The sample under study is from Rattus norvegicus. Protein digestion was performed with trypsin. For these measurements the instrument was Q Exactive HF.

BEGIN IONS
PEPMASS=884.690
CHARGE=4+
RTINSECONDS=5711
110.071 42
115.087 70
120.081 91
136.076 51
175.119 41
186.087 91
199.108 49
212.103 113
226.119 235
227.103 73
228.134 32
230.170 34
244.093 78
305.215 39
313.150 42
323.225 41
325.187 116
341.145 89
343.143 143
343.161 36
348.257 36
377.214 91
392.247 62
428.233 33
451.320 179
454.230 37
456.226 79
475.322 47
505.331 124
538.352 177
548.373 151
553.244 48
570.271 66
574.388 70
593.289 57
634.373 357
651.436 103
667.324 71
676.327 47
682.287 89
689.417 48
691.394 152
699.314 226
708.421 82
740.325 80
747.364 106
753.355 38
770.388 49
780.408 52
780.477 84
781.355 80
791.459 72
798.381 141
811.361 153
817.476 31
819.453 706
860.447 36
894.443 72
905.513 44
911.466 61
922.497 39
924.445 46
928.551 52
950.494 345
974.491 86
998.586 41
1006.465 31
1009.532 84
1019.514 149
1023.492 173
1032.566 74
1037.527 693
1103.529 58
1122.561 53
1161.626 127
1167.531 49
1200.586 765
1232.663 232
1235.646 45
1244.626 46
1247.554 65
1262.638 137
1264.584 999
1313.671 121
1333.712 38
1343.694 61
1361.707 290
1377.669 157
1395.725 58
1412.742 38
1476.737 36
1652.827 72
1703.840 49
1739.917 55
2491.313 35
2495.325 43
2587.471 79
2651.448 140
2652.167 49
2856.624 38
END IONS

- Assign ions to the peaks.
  {"y11": 1264.584, "y11-CH4SO": 1200.586, "b5": 819.453, "b7": 1037.527, "b3": 634.373, "b6": 950.494, "b10": 1361.707, "internal PQ": 226.119, "internal PNMLNE": 699.314, "y12": 1377.669, "y7": 811.361, "b4": 691.394, "b7-H2O": 1019.514, "internal PNM": 343.143, "b9": 1262.638, "b2": 505.331, "y12-CH4SO": 1313.671, "internal PQV": 325.187, "internal PN": 212.103, "y7-CH4SO": 747.364, "y3": 377.214, "internal GQ": 186.087, "internal PEN": 341.145, "y9-CH4SO": 974.491, "a7": 1009.532, "y6": 740.325, "internal PNML": 456.226, "internal NE": 244.093, "internal PE": 227.103, "a5": 791.459, "internal PQVPNM": 667.324, "internal PNMLN": 570.271, "y11-NH3": 1247.554, "b1": 392.247, "b10-H2O": 1343.694, "y10-CH4SO": 1103.529, "y5": 593.289, "b13": 1703.840, "y10": 1167.531, "internal PE-CO": 199.108, "y6-CH4SO": 676.327, "y8": 924.445, "b9-H2O": 1244.626, "internal SPQ": 313.150, "y1": 175.119, "cleaved tag": 305.215, "a6": 922.497, "a10": 1333.712, "y13-CH4SO": 1412.742, "internal IPEN": 454.230, "y8-CH4SO": 860.447, "internal NEV": 343.161, "y13": 1476.737, "internal QV": 228.134}

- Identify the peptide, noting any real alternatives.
  #1 (tmtpro)-SLEGQMSPQVPNMLNEVIPENLAM(ox)TDTTR (secure)
Further peaks fit a co-eluting peptide: (tmtpro)-GIVDQSQQAYQEAFEISK(tmtpro) (3+, m/z 883.81): y1 451.320, b2 475.322, y2 538.352, b3 574.388, y3 651.436, b4 689.417, y4 780.477, b5 817.476, y6 998.586, b7 1032.566